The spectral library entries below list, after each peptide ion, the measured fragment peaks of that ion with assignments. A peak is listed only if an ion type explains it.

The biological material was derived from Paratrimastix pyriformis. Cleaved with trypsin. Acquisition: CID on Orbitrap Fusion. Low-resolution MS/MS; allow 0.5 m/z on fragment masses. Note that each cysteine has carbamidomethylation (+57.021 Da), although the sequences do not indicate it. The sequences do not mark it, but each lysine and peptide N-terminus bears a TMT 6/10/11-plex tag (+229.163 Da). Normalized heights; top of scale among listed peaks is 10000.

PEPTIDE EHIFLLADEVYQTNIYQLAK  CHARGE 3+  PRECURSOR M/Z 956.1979
(376.3 5776) y1;(447.4 4392) y2;(585.0 1620) b8(2+);(649.3 1930) b9(2+);(688.5 2307) y4;(699.2 4668) b10(2+)
(780.9 2595) b11(2+);(851.4 5591) y5;(852.3 1885) y5 isotope;(869.4 1965) b5;(895.0 2627) b13(2+);(907.7 1405) y13(2+)
(943.3 2512) y14(2+) or b14-H2O(2+);(1008.9 10000) b15(2+);(1078.7 2433) y7;(1090.5 3679) b16(2+);(1180.0 3096) y8;(1210.7 3162) b18(2+)
(1246.2 3997) b19(2+)
How sure: 0.99

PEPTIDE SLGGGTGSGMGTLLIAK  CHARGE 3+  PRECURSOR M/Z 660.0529
(376.3 4844) y1;(377.2 496) y1 isotope;(429.4 338) y2-H2O;(447.3 5908) y2;(448.2 755) y2 isotope;(518.0 206) b10(2+)
(560.4 4148) y3;(561.3 528) y3 isotope;(587.8 707) b12-H2O(2+);(596.8 801) b12(2+);(644.3 6372) b13-H2O(2+);(673.6 2450) y4
(701.0 1622) b14-H2O(2+);(702.5 268) b6;(709.9 7251) b14(2+);(718.1 377) y13(2+);(757.5 1132) b15-H2O(2+);(766.5 10000) b15(2+)
(792.9 765) b16-H2O(2+);(802.0 8110) b16(2+);(1034.6 228) b10;(1305.8 238) b13
How sure: 0.99